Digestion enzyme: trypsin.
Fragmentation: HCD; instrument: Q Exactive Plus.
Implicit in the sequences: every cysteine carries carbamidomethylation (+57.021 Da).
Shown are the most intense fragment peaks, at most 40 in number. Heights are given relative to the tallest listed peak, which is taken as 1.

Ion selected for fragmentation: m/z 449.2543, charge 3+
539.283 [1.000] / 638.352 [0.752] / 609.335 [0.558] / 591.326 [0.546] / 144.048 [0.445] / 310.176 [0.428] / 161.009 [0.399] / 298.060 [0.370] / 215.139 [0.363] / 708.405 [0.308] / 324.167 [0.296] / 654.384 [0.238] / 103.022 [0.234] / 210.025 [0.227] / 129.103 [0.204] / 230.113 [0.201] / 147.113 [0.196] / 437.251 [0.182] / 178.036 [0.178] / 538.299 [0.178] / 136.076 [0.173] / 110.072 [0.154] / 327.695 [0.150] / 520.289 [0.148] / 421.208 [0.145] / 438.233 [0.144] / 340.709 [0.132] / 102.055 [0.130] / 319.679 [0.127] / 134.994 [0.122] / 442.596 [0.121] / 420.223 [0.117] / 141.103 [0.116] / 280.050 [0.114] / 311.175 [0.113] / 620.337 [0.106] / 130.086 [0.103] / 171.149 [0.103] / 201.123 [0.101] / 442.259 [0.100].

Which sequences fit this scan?
SVHITAVVTQYK 99%

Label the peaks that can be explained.
| m/z | ion |
|---|---|
| 110.072 | immonium H |
| 129.103 | y(1)-H2O |
| 130.086 | y(1)-NH3 |
| 136.076 | immonium Y |
| 147.113 | y(1) |
| 201.123 | VT internal |
| 215.139 | IT internal |
| 230.113 | TQ internal |
| 310.176 | y(2) |
| 319.679 | y(5)++ |
| 324.167 | b(3) |
| 420.223 | y(3)-H2O |
| 421.208 | y(3)-NH3 |
| 437.251 | b(4) |
| 438.233 | y(3) |
| 520.289 | b(5)-H2O |
| 538.299 | b(5) |
| 539.283 | y(4) |
| 591.326 | b(6)-H2O |
| 609.335 | b(6) |
| 620.337 | y(5)-H2O |
| 638.352 | y(5) |
| 708.405 | b(7) |

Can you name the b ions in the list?
b3, b4, b5, b6 and b7.

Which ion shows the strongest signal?
You are looking at y(4) at m/z 539.283, which corresponds to the last 4 residues (TQYK), charge 1+.

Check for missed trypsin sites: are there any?
No missed sites.

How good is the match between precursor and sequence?
m/z calculated: 449.2540. Resulting error: +0.7 ppm.